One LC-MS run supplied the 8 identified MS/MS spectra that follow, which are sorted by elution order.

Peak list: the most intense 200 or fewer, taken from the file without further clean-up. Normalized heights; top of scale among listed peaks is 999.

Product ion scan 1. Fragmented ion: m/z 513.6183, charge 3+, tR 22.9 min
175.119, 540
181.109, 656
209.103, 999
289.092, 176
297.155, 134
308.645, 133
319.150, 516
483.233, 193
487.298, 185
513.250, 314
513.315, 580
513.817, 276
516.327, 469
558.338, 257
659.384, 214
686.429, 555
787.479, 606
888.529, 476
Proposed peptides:
* HAQGEKTTGINVRK [0.90]
Modifications: none
Mass error: +0.4 ppm
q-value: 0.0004
Fragment assignments: y4 = 516.327; y6 = 686.429; y7 = 787.479; y8 = 888.529; b2 = 209.103; b3-H2O = 319.150; a2 = 181.109

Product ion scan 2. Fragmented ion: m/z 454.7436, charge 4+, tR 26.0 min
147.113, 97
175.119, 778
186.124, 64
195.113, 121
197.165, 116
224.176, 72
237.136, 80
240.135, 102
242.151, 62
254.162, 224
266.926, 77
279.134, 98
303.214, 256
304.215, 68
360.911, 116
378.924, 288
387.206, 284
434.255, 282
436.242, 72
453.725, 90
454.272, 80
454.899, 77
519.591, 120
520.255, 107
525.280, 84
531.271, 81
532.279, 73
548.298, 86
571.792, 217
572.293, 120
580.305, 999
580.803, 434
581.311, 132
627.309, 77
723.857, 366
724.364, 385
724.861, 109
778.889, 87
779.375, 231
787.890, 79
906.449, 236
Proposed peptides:
* KLQGTEPRPSSSNMKR [0.99]
Modifications: none
Mass error: +1.7 ppm
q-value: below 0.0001
Taxon: Equus caballus
Fragment assignments: y1 = 175.119; y2 = 303.214; y3 = 434.255; y4 = 548.298; y8 = 906.449; y10(2+) = 580.305; y10(3+) = 387.206; y13(2+) = 723.857; y14(2+) = 787.890; y4-NH3 = 531.271; y10-NH3(2+) = 571.792; y14-H2O(2+) = 778.889; y14-NH3(2+) = 779.375; b2-H2O = 224.176; internal LQ = 242.151; internal PR = 254.162; internal PRPSS = 525.280; y2 isotope = 304.215; y10-NH3(2+) isotope = 572.293; y10(2+) isotope = 580.803; y10(2+) 2nd isotope = 581.311; y13(2+) isotope = 724.364; y13(2+) 2nd isotope = 724.861

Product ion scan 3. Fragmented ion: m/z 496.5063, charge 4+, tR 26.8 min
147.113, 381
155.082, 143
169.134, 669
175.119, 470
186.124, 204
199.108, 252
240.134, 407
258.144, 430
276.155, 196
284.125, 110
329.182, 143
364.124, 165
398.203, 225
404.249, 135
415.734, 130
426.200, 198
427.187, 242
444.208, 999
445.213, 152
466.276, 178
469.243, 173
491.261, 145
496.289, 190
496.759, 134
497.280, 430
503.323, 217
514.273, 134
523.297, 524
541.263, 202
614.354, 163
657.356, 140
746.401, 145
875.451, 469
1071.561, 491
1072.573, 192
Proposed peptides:
* KEADPEGGKPVEDQVKEK [0.99]
Modifications: none
Mass error: +0.2 ppm
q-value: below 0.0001
Taxon: Equus caballus
Fragment assignments: y1 = 147.113; y2 = 276.155; y3 = 404.249; y4 = 503.323; y6 = 746.401; y7 = 875.451; y9 = 1071.561; y12(2+) = 657.356; b2 = 258.144; b3 = 329.182; b4 = 444.208; b5 = 541.263; y5-NH3 = 614.354; b2-H2O = 240.134; b4-H2O = 426.200; b4-NH3 = 427.187; internal GK = 186.124; internal ADP = 284.125; internal PEGGK = 469.243; b4 isotope = 445.213; y9 isotope = 1072.573

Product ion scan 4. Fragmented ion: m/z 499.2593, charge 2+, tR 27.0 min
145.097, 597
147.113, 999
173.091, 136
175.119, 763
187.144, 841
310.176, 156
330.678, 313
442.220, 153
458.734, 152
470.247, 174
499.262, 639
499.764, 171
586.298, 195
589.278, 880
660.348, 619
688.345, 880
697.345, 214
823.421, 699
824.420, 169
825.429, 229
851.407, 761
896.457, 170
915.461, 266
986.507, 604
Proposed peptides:
* TAMREVYK [0.99]
Modifications: none
Mass error: -2.2 ppm
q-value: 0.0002
Fragment assignments: y1 = 147.113; y2 = 310.176; y6 = 825.429; b2 = 173.091; b5 = 589.278; b6 = 688.345; b7 = 851.407; b4-H2O = 442.220; a2 = 145.097; a6 = 660.348; precursor(2+) = 499.262; precursor(2+) isotope = 499.764

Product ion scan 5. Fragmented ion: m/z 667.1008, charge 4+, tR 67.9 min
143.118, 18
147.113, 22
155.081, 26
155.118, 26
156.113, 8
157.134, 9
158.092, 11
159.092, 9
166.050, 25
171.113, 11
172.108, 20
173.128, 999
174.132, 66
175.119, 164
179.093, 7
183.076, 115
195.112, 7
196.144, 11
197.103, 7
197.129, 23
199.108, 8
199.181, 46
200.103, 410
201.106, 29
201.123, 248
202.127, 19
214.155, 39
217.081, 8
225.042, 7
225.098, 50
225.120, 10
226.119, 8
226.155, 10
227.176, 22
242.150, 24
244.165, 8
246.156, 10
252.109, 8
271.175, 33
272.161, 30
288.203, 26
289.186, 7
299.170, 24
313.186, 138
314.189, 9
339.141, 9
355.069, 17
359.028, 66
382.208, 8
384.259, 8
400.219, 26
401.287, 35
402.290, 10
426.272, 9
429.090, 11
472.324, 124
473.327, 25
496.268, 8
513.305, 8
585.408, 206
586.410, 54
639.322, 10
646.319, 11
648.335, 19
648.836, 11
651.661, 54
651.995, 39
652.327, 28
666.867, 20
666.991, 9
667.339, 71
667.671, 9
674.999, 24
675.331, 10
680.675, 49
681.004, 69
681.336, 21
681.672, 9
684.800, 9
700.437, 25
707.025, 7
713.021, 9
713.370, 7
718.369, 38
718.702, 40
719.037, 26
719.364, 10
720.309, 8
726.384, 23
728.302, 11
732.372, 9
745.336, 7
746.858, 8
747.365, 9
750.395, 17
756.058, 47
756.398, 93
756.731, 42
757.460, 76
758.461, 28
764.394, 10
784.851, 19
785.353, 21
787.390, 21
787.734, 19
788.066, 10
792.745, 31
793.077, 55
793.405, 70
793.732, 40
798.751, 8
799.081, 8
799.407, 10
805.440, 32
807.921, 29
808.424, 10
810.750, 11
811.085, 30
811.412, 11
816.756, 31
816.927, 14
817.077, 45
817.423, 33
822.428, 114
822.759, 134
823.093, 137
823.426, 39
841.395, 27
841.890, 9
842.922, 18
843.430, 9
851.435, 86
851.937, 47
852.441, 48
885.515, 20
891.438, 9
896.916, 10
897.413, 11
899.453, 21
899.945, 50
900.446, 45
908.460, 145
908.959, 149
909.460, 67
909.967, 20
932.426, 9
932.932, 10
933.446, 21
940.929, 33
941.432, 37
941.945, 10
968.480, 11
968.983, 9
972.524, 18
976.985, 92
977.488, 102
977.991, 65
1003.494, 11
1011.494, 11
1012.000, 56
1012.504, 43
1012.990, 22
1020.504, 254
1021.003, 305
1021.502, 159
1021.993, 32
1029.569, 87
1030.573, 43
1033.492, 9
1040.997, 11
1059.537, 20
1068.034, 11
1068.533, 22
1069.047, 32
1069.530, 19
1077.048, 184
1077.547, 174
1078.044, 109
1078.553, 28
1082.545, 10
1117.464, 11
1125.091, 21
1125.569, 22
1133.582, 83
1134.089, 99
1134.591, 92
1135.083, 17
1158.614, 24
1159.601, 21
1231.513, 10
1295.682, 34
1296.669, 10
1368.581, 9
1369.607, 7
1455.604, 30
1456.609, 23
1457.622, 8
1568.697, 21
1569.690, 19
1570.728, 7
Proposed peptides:
* TVAQIISHNSYRHEGSQGDIALLR [0.99]
Modifications: none
Mass error: +0.3 ppm
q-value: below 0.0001
Taxon: Equus caballus
Fragment assignments: y1 = 175.119; y2 = 288.203; y3 = 401.287; y4 = 472.324; y5 = 585.408; y6 = 700.437; y7 = 757.460; y8 = 885.515; y10 = 1029.569; y11 = 1158.614; y12 = 1295.682; y12(2+) = 648.335; y13(2+) = 726.384; y14(2+) = 807.921; y15(2+) = 851.435; y16(2+) = 908.460; y17(2+) = 976.985; y17(3+) = 651.661; y18(2+) = 1020.504; y18(3+) = 680.675; y19(2+) = 1077.048; y19(3+) = 718.369; y20(2+) = 1133.582; y20(3+) = 756.058; y21(3+) = 798.751; y22(3+) = 822.428; b2 = 201.123; b3 = 272.161; b4 = 400.219; b5 = 513.305; b19(2+) = 1040.997; y1-NH3 = 158.092; y2-NH3 = 271.175; y3-NH3 = 384.259; y15-NH3(2+) = 842.922; y16-H2O(2+) = 899.453; y16-NH3(2+) = 899.945; y17-NH3(2+) = 968.480; y18-H2O(2+) = 1011.494; y18-NH3(2+) = 1012.000; y19-H2O(2+) = 1068.034; y19-NH3(2+) = 1068.533; b4-H2O = 382.208; a2 = 173.128; a3 = 244.165; internal VA-CO = 143.118; internal VA = 171.113; internal AQ-CO = 172.108; internal SH-CO = 197.103; internal II-CO = 199.181; internal AQ = 200.103; internal QI-CO = 214.155; internal SH = 225.098; internal II = 227.176; internal QI = 242.150; internal HN = 252.109; internal VAQ = 299.170; internal AQI = 313.186; internal SHN = 339.141; internal AQII = 426.272; a2 isotope = 174.132; internal AQ isotope = 201.106; b2 isotope = 202.127; internal AQI isotope = 314.189; y3 isotope = 402.290; y4 isotope = 473.327; y5 isotope = 586.410; y12(2+) isotope = 648.836; y17(3+) isotope = 651.995; y17(3+) 2nd isotope = 652.327; y18(3+) isotope = 681.004; y18(3+) 2nd isotope = 681.336; y18(3+) 3rd isotope = 681.672; y19(3+) isotope = 718.702; y19(3+) 2nd isotope = 719.037; y20(3+) isotope = 756.398; y20(3+) 2nd isotope = 756.731; y7 isotope = 758.461; y21(3+) isotope = 799.081; y14(2+) isotope = 808.424; y22(3+) isotope = 822.759; y22(3+) 2nd isotope = 823.093; y22(3+) 3rd isotope = 823.426; y15-NH3(2+) isotope = 843.430; y15(2+) isotope = 851.937; y15(2+) 2nd isotope = 852.441; y16-NH3(2+) isotope = 900.446; y16(2+) isotope = 908.959; y16(2+) 2nd isotope = 909.460; y16(2+) 3rd isotope = 909.967; y17-NH3(2+) isotope = 968.983; y17(2+) isotope = 977.488; y17(2+) 2nd isotope = 977.991; y18-NH3(2+) isotope = 1012.504; y18(2+) isotope = 1021.003; y18(2+) 2nd isotope = 1021.502; y10 isotope = 1030.573; y19(2+) isotope = 1077.547; y19(2+) 2nd isotope = 1078.044; y19(2+) 3rd isotope = 1078.553; y20(2+) isotope = 1134.089; y20(2+) 2nd isotope = 1134.591

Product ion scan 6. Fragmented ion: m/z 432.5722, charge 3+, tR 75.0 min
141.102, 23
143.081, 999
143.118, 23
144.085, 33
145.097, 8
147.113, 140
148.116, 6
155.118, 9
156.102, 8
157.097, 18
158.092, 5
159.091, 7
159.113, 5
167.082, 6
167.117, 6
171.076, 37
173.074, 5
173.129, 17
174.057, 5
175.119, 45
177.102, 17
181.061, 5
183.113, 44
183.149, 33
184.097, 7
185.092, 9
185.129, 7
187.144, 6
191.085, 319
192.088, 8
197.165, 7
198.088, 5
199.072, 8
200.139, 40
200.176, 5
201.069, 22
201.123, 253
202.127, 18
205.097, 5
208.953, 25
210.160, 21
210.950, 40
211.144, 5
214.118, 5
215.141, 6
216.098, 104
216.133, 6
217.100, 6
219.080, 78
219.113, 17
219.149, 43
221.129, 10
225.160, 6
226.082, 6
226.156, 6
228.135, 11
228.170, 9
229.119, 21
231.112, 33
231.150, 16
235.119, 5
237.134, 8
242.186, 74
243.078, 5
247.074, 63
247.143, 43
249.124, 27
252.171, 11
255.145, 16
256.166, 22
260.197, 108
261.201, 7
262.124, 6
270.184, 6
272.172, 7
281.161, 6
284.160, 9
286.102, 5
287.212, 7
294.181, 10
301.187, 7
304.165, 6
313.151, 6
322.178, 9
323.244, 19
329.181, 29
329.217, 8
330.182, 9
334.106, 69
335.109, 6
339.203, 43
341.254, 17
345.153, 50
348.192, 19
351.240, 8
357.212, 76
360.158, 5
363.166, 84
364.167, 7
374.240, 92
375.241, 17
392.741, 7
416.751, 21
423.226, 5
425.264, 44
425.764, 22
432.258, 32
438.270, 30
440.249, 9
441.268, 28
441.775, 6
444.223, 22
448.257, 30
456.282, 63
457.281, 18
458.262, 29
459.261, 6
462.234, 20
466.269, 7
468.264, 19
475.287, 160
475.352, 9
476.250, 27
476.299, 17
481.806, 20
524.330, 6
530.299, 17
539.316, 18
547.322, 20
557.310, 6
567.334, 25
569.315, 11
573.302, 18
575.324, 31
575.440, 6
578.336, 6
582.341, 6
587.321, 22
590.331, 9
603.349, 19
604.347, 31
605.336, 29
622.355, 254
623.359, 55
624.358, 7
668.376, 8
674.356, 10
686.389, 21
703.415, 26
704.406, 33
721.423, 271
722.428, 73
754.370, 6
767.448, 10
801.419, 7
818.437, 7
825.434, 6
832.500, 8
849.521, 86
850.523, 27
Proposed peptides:
* SMDLKVFTNLK [0.99]
Modifications: none
Mass error: -0.6 ppm
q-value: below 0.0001
Taxon: Equus caballus
Fragment assignments: y1 = 147.113; y2 = 260.197; y3 = 374.240; y4 = 475.287; y5 = 622.355; y6 = 721.423; y7 = 849.521; y7(2+) = 425.264; y8(2+) = 481.806; y9(2+) = 539.316; b2 = 219.080; b3 = 334.106; b6 = 674.356; y2-H2O = 242.186; y3-NH3 = 357.212; y4-NH3 = 458.262; y5-H2O = 604.347; y6-H2O = 703.415; y7-NH3 = 832.500; y7-NH3(2+) = 416.751; b2-H2O = 201.069; a2 = 191.085; internal TN-H2O = 198.088; internal NL-CO = 200.139; internal KV-CO = 200.176; internal DL-CO = 201.123; internal TN = 216.098; internal VF-CO = 219.149; internal FT-CO = 221.129; internal NL = 228.135; internal KV = 228.170; internal DL = 229.119; internal FT-H2O = 231.112; internal MD = 247.074; internal VF = 247.143; internal FT = 249.124; internal TNL = 329.181; internal VFT-H2O = 330.182; internal LKV = 341.254; internal FTN-H2O = 345.153; internal VFT = 348.192; internal MDL = 360.158; internal FTN = 363.166; internal KVF = 375.241; internal DLKV = 456.282; internal VFTN = 462.234; internal FTNL = 476.250; y1 isotope = 148.116; a2 isotope = 192.088; internal DL-CO isotope = 202.127; internal TN isotope = 217.100; y2 isotope = 261.201; b3 isotope = 335.109; internal FTN isotope = 364.167; y7(2+) isotope = 425.764; internal DLKV isotope = 457.281; y4-NH3 isotope = 459.261; y5 isotope = 623.359; y5 2nd isotope = 624.358; y6 isotope = 722.428; y7 isotope = 850.523

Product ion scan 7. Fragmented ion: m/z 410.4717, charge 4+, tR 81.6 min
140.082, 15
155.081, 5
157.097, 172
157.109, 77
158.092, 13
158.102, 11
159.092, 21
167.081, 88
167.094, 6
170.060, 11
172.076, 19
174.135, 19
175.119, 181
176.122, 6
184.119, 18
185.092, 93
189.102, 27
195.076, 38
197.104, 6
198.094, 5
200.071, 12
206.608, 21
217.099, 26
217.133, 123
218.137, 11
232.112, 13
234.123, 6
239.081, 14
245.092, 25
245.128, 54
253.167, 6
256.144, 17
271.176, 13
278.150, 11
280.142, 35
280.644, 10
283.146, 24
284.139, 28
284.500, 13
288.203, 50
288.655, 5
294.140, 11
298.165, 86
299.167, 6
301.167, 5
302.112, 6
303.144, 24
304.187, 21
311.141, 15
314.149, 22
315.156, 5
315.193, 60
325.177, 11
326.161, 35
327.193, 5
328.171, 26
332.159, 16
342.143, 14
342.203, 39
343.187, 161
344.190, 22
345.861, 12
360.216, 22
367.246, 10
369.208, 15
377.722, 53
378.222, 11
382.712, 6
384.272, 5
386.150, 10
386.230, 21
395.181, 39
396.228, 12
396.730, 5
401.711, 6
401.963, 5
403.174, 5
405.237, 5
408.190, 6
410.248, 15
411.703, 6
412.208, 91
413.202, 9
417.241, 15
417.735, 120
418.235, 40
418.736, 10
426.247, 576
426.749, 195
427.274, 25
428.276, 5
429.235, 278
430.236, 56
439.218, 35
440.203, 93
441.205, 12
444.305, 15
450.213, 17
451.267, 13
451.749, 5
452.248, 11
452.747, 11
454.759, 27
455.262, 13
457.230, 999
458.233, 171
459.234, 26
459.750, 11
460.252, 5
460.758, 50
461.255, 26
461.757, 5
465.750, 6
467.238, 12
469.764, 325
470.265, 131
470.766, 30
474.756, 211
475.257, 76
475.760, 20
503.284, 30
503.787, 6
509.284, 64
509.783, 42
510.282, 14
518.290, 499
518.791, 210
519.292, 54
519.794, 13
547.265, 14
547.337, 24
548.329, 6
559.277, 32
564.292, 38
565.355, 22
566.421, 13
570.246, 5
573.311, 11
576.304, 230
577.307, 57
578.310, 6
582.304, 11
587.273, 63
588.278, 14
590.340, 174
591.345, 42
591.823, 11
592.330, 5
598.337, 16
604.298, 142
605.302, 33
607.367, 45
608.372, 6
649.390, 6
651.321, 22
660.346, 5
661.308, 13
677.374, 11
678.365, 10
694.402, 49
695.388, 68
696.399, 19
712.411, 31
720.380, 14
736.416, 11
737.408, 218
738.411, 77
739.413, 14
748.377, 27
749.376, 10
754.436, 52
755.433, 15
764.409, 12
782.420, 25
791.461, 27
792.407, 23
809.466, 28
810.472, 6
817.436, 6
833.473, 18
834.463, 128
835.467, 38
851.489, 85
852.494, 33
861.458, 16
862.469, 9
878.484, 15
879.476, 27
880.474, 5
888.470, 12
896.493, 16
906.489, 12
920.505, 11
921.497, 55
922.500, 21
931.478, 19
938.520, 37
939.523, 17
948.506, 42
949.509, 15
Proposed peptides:
* RWNFPSPFYRLR [0.99]
Modifications: none
Mass error: -0.1 ppm
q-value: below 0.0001
Taxon: Equus caballus
Fragment assignments: y1 = 175.119; y2 = 288.203; y3 = 444.305; y4 = 607.367; y4(2+) = 304.187; y5 = 754.436; y5(2+) = 377.722; y6 = 851.489; y6(2+) = 426.247; y6(3+) = 284.500; y7 = 938.520; y7(2+) = 469.764; y8(2+) = 518.290; y8(3+) = 345.861; y9(2+) = 591.823; b2 = 343.187; b3 = 457.230; b4 = 604.298; y1-H2O = 157.109; y1-NH3 = 158.092; y2-NH3 = 271.176; y3-NH3 = 427.274; y4-NH3 = 590.340; y5-NH3 = 737.408; y5-NH3(2+) = 369.208; y6-NH3 = 834.463; y6-NH3(2+) = 417.735; y7-H2O = 920.505; y7-NH3 = 921.497; y7-H2O(2+) = 460.758; y8-H2O(2+) = 509.284; b2-H2O = 325.177; b2-NH3 = 326.161; b3-H2O = 439.218; b3-NH3 = 440.203; b4-NH3 = 587.273; b4-NH3(2+) = 294.140; a2 = 315.193; a3 = 429.235; a4 = 576.304; internal PS-CO = 157.097; internal PS-H2O = 167.081; internal PS = 185.092; internal FP-CO = 217.133; internal FP = 245.128; internal FY-CO = 283.146; internal FY = 311.141; internal FPS-H2O = 314.149; internal FPS = 332.159; internal PFY = 408.190; internal FYR = 467.238; internal PFYR = 564.292; internal PFYRL = 677.374; internal PSPFYR = 748.377; immonium W = 159.092; internal PS-CO isotope = 158.102; y1 isotope = 176.122; internal FP-CO isotope = 218.137; b2 isotope = 344.190; y5(2+) isotope = 378.222; y6-NH3(2+) isotope = 418.235; y6-NH3(2+) 2nd isotope = 418.736; y6(2+) isotope = 426.749; y3-NH3 isotope = 428.276; a3 isotope = 430.236; b3-NH3 isotope = 441.205; b3 isotope = 458.233; b3 2nd isotope = 459.234; y7(2+) isotope = 470.265; y7(2+) 2nd isotope = 470.766; y8-H2O(2+) isotope = 509.783; y8-H2O(2+) 2nd isotope = 510.282; y8(2+) isotope = 518.791; y8(2+) 2nd isotope = 519.292; y8(2+) 3rd isotope = 519.794; a4 isotope = 577.307; a4 2nd isotope = 578.310; b4-NH3 isotope = 588.278; y4-NH3 isotope = 591.345; y9(2+) isotope = 592.330; b4 isotope = 605.302; y4 isotope = 608.372; y5-NH3 isotope = 738.411; y5-NH3 2nd isotope = 739.413; internal PSPFYR isotope = 749.376; y5 isotope = 755.433; y6-NH3 isotope = 835.467; y6 isotope = 852.494; y7-NH3 isotope = 922.500; y7 isotope = 939.523

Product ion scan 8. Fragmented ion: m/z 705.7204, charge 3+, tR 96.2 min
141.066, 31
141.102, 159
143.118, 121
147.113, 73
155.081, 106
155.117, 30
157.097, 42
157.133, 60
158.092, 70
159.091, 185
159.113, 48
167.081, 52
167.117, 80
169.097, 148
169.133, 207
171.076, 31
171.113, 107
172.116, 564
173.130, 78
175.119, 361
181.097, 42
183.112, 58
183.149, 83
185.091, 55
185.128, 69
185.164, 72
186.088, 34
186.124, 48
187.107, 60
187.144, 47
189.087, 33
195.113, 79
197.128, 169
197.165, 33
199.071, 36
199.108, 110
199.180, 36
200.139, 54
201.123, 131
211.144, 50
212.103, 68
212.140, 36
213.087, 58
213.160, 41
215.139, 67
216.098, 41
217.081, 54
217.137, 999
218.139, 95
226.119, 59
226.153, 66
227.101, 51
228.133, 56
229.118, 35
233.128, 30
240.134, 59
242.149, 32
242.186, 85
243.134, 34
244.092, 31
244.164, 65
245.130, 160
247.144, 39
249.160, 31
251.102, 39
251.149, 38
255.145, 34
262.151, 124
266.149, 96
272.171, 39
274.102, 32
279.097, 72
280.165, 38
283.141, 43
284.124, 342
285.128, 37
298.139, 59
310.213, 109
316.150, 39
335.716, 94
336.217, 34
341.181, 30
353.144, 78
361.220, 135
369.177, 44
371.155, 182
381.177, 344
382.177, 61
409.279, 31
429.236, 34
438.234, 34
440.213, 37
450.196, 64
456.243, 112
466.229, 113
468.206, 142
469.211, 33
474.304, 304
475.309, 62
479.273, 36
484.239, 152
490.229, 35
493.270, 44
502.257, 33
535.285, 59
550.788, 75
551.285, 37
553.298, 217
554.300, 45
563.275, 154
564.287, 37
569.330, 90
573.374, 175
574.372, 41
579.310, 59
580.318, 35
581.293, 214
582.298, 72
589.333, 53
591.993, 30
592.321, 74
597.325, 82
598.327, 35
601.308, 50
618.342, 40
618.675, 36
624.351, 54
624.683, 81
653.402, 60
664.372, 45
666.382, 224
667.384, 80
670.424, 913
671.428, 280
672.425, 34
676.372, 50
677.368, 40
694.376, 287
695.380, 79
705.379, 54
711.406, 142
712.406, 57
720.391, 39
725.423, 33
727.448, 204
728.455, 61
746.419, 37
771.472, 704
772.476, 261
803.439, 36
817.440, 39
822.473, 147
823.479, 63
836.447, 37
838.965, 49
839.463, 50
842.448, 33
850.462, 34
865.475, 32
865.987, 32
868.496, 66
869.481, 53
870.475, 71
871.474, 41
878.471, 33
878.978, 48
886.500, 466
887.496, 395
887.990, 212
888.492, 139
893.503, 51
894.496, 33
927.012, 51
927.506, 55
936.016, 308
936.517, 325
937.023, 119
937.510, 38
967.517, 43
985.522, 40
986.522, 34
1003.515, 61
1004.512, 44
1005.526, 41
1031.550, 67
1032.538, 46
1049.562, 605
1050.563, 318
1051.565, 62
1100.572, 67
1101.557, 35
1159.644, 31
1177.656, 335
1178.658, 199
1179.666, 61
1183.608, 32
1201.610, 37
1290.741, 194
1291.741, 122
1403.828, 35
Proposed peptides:
* MIPPADSLLKYDTPVLVSR [0.99]
Modifications: none
Mass error: -2.5 ppm
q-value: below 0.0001
Taxon: Equus caballus
Fragment assignments: y1 = 175.119; y2 = 262.151; y3 = 361.220; y4 = 474.304; y5 = 573.374; y6 = 670.424; y6(2+) = 335.716; y7 = 771.472; y8 = 886.500; y9 = 1049.562; y10 = 1177.656; y10(2+) = 589.333; y11 = 1290.741; y12 = 1403.828; y14(2+) = 803.439; y15(2+) = 838.965; y16(3+) = 591.993; y17(2+) = 936.016; y17(3+) = 624.351; b2 = 245.130; y1-NH3 = 158.092; y6-NH3 = 653.402; y8-H2O = 868.496; y8-NH3 = 869.481; y9-H2O = 1031.550; y9-NH3 = 1032.538; y10-H2O = 1159.644; y16-NH3(2+) = 878.978; y17-H2O(2+) = 927.012; a2 = 217.137; internal PA-CO = 141.102; internal VS-CO = 159.113; internal PP-CO = 167.117; internal PA = 169.097; internal PV-CO = 169.133; internal TP-CO = 171.113; internal SL-CO = 173.130; internal TP-H2O = 181.097; internal SL-H2O = 183.112; internal IP-CO = 183.149; internal VL-CO = 185.164; internal VS = 187.107; internal DT-CO = 189.087; internal PP = 195.113; internal PV = 197.128; internal DT-H2O = 199.071; internal TP = 199.108; internal SL = 201.123; internal IP = 211.144; internal VL = 213.160; internal DT = 217.081; internal LK = 242.186; internal YD-CO = 251.102; internal PPA = 266.149; internal ADS = 274.102; internal YD = 279.097; internal PAD = 284.124; internal DSL-H2O = 298.139; internal PVL = 310.213; internal DSL = 316.150; internal PADS = 371.155; internal PPAD = 381.177; internal PVLV = 409.279; internal DSLL = 429.236; internal PPADS = 468.206; internal PADSL = 484.239; internal PPADSL = 581.293; internal PADSLL = 597.325; a2 isotope = 218.139; internal PAD isotope = 285.128; y6(2+) isotope = 336.217; internal PPAD isotope = 382.177; internal PPADS isotope = 469.211; y4 isotope = 475.309; y5 isotope = 574.372; internal PPADSL isotope = 582.298; internal PADSLL isotope = 598.327; y17(3+) isotope = 624.683; y6 isotope = 671.428; y6 2nd isotope = 672.425; y7 isotope = 772.476; y15(2+) isotope = 839.463; y8 isotope = 887.496; y8 2nd isotope = 888.492; y17-H2O(2+) isotope = 927.506; y17(2+) isotope = 936.517; y17(2+) 2nd isotope = 937.023; y9 isotope = 1050.563; y9 2nd isotope = 1051.565; y10 isotope = 1178.658; y10 2nd isotope = 1179.666; y11 isotope = 1291.741

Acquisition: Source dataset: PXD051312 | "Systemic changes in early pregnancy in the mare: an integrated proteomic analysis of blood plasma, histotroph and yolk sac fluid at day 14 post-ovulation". The biological material was derived from Equus caballus. The study examines systemic proteome changes in early equine pregnancy by comparing blood plasma from pregnant and non-pregnant Thoroughbred mares at day 14 after ovulation. Plasma results were aligned with proteomes of uterine fluid (histotroph) and conceptus yolk sac fluid from 14-day pregnant mares. Proteins were proteolysed with trypsin. MS/MS fragmentation: HCD.